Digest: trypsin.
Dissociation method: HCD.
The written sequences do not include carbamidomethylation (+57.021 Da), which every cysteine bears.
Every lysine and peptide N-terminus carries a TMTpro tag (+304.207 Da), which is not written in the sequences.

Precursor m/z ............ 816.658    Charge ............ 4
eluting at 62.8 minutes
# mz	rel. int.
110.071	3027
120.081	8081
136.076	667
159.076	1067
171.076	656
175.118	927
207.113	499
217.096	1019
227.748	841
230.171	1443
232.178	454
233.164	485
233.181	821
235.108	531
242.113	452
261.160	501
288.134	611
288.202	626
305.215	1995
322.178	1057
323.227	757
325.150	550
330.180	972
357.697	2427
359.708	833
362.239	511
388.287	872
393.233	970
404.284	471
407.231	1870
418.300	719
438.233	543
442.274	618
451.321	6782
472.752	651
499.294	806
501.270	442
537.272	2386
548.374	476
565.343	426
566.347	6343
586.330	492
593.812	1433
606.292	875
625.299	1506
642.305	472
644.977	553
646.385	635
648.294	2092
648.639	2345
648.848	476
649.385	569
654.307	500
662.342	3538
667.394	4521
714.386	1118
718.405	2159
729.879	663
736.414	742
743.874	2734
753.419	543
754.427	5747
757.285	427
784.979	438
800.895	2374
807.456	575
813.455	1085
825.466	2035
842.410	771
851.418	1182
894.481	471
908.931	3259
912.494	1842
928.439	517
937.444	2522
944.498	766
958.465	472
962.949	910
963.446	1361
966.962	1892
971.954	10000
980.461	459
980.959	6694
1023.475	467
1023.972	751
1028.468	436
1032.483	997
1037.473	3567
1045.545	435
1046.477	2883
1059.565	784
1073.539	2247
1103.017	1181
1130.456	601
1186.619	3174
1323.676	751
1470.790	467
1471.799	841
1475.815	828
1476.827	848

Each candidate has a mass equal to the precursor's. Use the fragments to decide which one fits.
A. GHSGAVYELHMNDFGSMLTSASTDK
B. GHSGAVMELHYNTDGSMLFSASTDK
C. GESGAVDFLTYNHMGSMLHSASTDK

Chosen: B (GHSGAVMELHYNTDGSMLFSASTDK). Series b and y, matched ions: 17 for A, 34 for B and 7 for C.

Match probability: 0.99
Marked peaks:
451.32 y1
566.35 y2
667.39 y3
754.43 y4
825.47 y5
912.49 y6
1059.57 y7
362.24 b1
499.29 b2
586.33 b3
322.18 b4²⁺
714.39 b5
357.70 b5²⁺
813.46 b6
407.23 b6²⁺
944.50 b7
472.75 b7²⁺
1073.54 b8
537.27 b8²⁺
1186.62 b9
593.81 b9²⁺
1323.68 b10
662.34 b10²⁺
743.87 b11²⁺
800.90 b12²⁺
851.42 b13²⁺
908.93 b14²⁺
606.29 b14³⁺
937.44 b15²⁺
625.30 b15³⁺
980.96 b16²⁺
654.31 b16³⁺
1046.48 b17²⁺
1103.02 b18²⁺
649.39 y3-H2O
736.41 y4-H2O
807.46 y5-H2O
894.48 y6-H2O
842.41 b13-H2O²⁺
928.44 b15-H2O²⁺
971.95 b16-H2O²⁺
1037.47 b17-H2O²⁺
1045.55 a8
159.08 int(SA)
207.11 int(FS-CO)
217.10 int(FS-H2O)
233.16 int(LF-CO)
235.11 int(FS)
261.16 int(LF)
110.07 H immonium
120.08 F immonium
136.08 Y immonium
305.22 intact tag